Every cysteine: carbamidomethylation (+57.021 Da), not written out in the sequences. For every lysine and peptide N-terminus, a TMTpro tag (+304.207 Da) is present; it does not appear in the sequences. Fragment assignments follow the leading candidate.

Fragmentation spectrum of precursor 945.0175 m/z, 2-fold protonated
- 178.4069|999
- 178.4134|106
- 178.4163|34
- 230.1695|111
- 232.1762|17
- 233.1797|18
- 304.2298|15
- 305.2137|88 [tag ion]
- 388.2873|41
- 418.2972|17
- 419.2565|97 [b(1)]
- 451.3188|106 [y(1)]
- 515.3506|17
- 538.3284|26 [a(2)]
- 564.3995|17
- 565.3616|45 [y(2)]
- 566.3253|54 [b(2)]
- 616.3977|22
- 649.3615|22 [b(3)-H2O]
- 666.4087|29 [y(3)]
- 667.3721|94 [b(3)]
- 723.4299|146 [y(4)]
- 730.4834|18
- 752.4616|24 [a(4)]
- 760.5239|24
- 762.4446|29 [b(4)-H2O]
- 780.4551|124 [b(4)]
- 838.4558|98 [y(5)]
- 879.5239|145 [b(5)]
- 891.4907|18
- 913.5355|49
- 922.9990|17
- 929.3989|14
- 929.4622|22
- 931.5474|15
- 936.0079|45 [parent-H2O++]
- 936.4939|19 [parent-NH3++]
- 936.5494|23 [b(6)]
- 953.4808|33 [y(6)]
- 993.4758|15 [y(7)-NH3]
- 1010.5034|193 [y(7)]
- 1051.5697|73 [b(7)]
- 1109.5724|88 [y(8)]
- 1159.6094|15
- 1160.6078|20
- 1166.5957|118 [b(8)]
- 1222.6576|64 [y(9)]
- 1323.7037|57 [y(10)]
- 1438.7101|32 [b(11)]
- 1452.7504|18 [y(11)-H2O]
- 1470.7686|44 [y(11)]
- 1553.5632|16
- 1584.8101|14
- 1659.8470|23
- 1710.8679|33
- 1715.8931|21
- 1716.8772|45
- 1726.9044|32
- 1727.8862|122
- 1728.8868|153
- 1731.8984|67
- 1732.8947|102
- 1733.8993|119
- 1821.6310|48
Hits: {"NFTLVGDDGTNK": "high, 99%"}
Monoisotopic mass: 1888.0187 Da | Precursor error: +0.9 ppm | Backbone bonds with an ion: 11 of 11 | From protein: PAT complex subunit CCDC47 (CCDC47, Q96A33) | Residues: 178-189 | Species: Homo sapiens | Neutral mass: 1888.020 Da | Termini: one end was not made by the enzyme | Residues the ladder does not order: none

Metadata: The sample comes from Homo sapiens. Conditions of this sample: strain: HCT116; material: cell lysate; extract: soluble fraction after 48-58 °C heat gradient; multiplexed treatments: water control, O-acetyl-ADP-ribose, ADP-ribose, nicotinamide, NAD, AMP (1 mM each). Digestion protease: trypsin. MS2 spectra: HCD, acquired on Orbitrap Fusion Lumos.